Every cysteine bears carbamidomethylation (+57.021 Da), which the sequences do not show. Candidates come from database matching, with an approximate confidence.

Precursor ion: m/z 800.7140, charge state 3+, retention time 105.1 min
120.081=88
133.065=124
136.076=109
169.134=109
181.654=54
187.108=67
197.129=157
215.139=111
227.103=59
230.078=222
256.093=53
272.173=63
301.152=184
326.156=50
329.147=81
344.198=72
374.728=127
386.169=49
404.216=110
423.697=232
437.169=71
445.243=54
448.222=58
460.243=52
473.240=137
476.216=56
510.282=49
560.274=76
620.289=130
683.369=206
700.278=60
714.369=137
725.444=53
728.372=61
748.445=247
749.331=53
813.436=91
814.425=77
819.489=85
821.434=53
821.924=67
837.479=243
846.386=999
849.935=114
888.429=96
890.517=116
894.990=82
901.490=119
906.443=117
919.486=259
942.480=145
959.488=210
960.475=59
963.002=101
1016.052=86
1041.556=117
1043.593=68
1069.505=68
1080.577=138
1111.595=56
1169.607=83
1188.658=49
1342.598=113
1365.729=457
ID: WGSLYDALYGTDVIPETDGAEK
Est. probability: 90%
Chemical formula: C108H158N24O38 | Calculated mass: 2399.1169 Da | Intensity explained: 27% | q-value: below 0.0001 | Neutral mass: 2399.120 Da
Annotation:
y4	404.216
y6	620.289
y7	749.331
y8	846.386
y8^2	423.697
b8	906.443
b9	1069.505
b12	1342.598
b8-H2O	888.429
internal YGTD	437.169
imm(Y)	136.076
Probable co-eluting peptide: GGDVFSPVFEPVQVEVGFHTPR, charge 3, m/z 800.74; its peaks: b3 230.078, y2 272.173, b4 329.147, b5 476.216, y4 510.282, y6 714.369, y7 813.436, y8 942.480, y9 1041.556, y10 1169.607, y12 1365.729

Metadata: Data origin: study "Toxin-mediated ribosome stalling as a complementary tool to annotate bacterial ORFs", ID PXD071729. The analysed material came from Mycobacterium tuberculosis H37Rv. Proteins were proteolysed with trypsin. Mass spectrometer: Orbitrap Eclipse.